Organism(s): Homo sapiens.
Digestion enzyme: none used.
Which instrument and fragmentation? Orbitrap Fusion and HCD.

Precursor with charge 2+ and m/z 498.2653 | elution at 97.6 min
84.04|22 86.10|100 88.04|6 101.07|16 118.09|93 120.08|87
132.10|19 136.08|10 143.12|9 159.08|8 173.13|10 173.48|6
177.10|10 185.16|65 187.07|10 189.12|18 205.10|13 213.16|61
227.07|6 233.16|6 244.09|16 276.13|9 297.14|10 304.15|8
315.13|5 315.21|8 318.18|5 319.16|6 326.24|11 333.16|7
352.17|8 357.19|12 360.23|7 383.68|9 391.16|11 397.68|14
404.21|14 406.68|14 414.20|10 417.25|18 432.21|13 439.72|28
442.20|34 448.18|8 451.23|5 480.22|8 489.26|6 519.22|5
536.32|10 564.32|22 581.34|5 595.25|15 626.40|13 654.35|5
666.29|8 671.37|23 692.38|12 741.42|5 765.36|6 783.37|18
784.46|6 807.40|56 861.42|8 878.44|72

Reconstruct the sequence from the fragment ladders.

With a charge of 2+, the precursor at m/z 498.2653 amounts to 994.516 Da as a neutral molecule.

y ions, from the C-terminus, starting at water plus a proton (19.018):
y1 118.09: +99.07 = V
y2 189.12: +71.03 = A
y3 304.15: +115.03 = D
y4 432.21: +128.06 = Q
y(n) 783.37: +351.16 = a gap that this step does not resolve
From the final y ion to the whole peptide (MH+): 212.15 = tentatively L/I + V, order unknown

The b series is read from the N-terminus and starts from a proton (1.007):
b2 213.16: +212.15 = tentatively L/I + V, order unknown
b3 360.23: +147.07 = F
b4 417.25: +57.02 = G
b5 564.32: +147.07 = F
b6 692.38: +128.06 = Q
b7 807.40: +115.02 = D
b8 878.44: +71.04 = A
From the last b ion to the whole peptide (MH+ - H2O): 99.07 = V

So far the sequence reads <gap 212.15>FGFQDAV, with masses in place of the unread parts.

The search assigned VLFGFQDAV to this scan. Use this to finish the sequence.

212.15 = VL (calculated 212.152)
The peptide's calculated mass is 994.512 Da.

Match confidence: almost certain, 99%
Assigned peaks: 84.04: imm(Q-17), 86.10: imm(L/I), 88.04: imm(D), 101.07: imm(Q), 118.09: y1, 120.08: imm(F), 159.08: int(DA-28), 177.10: int(FG-28), 185.16: a2, 187.07: int(DA), 189.12: y2, 205.10: int(FG), 213.16: b2, 244.09: int(QD), 276.13: int(FQ), 304.15: y3, 315.13: int(QDA), 318.18: int(LFG), 333.16: int(GFQ), 352.17: int(FGF), 360.23: b3, 391.16: int(FQD), 414.20: y4-18, 417.25: b4, 432.21: y4, 448.18: int(GFQD), 480.22: int(FGFQ), 489.26: precursor-18^2+, 536.32: a5, 564.32: b5, 692.38: b6, 765.36: y7-18, 783.37: y7, 807.40: b7, 861.42: b8-17, 878.44: b8